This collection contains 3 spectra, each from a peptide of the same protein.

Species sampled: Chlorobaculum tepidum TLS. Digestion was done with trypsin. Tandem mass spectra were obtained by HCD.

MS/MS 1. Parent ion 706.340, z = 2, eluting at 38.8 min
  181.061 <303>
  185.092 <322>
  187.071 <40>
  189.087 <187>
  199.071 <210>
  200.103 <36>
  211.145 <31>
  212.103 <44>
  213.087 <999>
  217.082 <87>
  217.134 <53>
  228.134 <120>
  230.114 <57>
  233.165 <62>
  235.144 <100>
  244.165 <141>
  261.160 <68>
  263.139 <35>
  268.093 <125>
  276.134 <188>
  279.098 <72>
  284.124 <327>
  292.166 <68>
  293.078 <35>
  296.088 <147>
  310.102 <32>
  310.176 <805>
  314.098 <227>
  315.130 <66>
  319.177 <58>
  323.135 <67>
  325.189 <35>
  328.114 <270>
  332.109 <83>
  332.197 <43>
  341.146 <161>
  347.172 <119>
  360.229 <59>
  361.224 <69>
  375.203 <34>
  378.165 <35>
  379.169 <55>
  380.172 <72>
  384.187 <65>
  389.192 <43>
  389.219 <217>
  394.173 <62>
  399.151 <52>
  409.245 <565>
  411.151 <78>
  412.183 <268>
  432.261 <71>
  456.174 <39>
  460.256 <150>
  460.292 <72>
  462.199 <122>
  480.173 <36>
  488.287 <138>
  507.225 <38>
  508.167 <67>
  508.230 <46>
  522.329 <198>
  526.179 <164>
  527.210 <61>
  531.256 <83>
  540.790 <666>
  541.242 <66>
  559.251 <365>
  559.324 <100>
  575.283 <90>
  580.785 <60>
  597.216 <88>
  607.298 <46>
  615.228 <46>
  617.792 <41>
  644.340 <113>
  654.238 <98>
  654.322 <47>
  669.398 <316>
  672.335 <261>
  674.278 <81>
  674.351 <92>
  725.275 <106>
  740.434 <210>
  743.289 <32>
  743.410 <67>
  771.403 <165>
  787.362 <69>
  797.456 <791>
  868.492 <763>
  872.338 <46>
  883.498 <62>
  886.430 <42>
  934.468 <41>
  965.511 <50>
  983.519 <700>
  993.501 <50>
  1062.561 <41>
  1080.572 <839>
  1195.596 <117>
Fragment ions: 310.18 = y2 +YK; 409.25 = y3 +V; 522.33 = y4 +I; 669.40 = y5 +F; 740.43 = y6 +A; 797.46 = y7 +G; 868.49 = y8 +A; 983.52 = y9 +D; 1080.57 = y10 +P; 540.79 = y10 2+; 1195.60 = y11 +D; 217.08 = b2 +ES; 332.11 = b3 +D; 615.23 = b6 +PDA; 743.29 = b8 +GA; 292.17 = y2-H2O; 965.51 = y9-H2O; 1062.56 = y10-H2O; 199.07 = b2-H2O; 314.10 = b3-H2O; 411.15 = b4-H2O; 526.18 = b5-H2O; 597.22 = b6-H2O; 654.24 = b7-H2O; 725.28 = b8-H2O; 872.34 = b9-H2O; 189.09 = a2; 185.09 = int. DP-CO; 187.07 = int. DA; 200.10 = int. AGA; 213.09 = int. DP; 233.17 = int. FI-CO; 235.14 = int. VY-CO; 261.16 = int. FI; 263.14 = int. VY; 276.13 = int. GAF; 284.12 = int. PDA; 315.13 = int. DAGA; 328.11 = int. DPD; 332.20 = int. AFI; 341.15 = int. PDAG; 347.17 = int. AGAF; 360.23 = int. FIV; 389.22 = int. GAFI; 399.15 = int. DPDA; 412.18 = int. PDAGA; 559.25 = int. PDAGAF
Top candidate: ESDPDAGAFIVYK (99%)

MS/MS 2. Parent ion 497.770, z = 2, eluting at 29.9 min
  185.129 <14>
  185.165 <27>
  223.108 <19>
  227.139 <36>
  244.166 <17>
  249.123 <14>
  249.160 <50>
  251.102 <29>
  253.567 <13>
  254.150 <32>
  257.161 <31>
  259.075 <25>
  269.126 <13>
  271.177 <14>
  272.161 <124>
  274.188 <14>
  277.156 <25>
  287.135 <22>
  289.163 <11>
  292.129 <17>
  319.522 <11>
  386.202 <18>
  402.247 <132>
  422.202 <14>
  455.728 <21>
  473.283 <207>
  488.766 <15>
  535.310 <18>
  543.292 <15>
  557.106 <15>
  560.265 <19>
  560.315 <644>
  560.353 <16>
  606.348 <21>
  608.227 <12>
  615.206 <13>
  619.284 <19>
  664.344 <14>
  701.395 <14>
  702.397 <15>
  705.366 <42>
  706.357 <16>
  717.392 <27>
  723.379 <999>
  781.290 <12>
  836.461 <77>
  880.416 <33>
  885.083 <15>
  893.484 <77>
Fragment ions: 274.19 = y2 +VR; 402.25 = y4 +GA; 473.28 = y5 +A; 560.32 = y6 +S; 723.38 = y7 +Y; 836.46 = y8 +I; 893.48 = y9 +G; 272.16 = b3 +TGI; 257.16 = y2-NH3; 543.29 = y6-NH3; 705.37 = y7-H2O; 706.36 = y7-NH3; 254.15 = b3-H2O; 244.17 = a3; 488.77 = prec-H2O 2+; 223.11 = int. YS-CO; 249.16 = int. IY-CO; 251.10 = int. YS; 277.16 = int. IY; 287.14 = int. SAGA
Top candidate: TGIYSAGAVR (99%)

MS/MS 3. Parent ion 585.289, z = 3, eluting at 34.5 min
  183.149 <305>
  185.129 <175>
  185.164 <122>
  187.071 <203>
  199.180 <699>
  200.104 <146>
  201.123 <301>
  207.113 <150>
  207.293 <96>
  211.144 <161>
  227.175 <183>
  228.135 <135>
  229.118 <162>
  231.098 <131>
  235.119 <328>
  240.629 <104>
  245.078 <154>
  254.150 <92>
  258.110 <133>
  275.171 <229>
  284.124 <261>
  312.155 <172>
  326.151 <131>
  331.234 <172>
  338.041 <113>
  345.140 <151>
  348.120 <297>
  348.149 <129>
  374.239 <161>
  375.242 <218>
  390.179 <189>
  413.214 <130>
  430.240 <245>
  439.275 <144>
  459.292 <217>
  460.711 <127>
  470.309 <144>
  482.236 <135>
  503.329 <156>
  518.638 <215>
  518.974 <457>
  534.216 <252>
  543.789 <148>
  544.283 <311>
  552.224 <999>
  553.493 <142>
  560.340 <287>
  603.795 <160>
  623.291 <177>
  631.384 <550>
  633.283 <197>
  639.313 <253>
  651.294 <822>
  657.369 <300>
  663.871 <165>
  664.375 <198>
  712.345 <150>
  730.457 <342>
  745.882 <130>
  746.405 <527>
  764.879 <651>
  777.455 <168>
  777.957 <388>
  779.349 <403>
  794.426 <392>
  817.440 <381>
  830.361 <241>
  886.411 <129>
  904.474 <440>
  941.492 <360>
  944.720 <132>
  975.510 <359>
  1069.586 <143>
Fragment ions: 331.23 = y3 +ALK; 459.29 = y5 +GA; 560.34 = y6 +T; 631.38 = y7 +A; 746.41 = y8 +D; 817.44 = y9 +A; 904.47 = y10 +S; 975.51 = y11 +A; 235.12 = b2 +HP; 552.22 = b5 +MDA; 651.29 = b6 +V; 326.15 = b6 2+; 779.35 = b7 +Q; 390.18 = b7 2+; 348.15 = b3-H2O; 534.22 = b5-H2O; 633.28 = b6-H2O; 200.10 = int. GAA; 258.11 = int. ADA; 345.14 = int. ASAD
Top candidate: HPMDAVQASADATGAALK (99%)

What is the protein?
Heterodisulfide reductase, subunit A/hydrogenase, delta subunit, putative (CT0867, Q8KE25).

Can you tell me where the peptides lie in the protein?
ESDPDAGAFIVYK (338-350), TGIYSAGAVR (489-498), HPMDAVQASADATGAALK (499-516).

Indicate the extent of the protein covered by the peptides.
The peptides cover 41 of the 750 residues, i.e. 5%.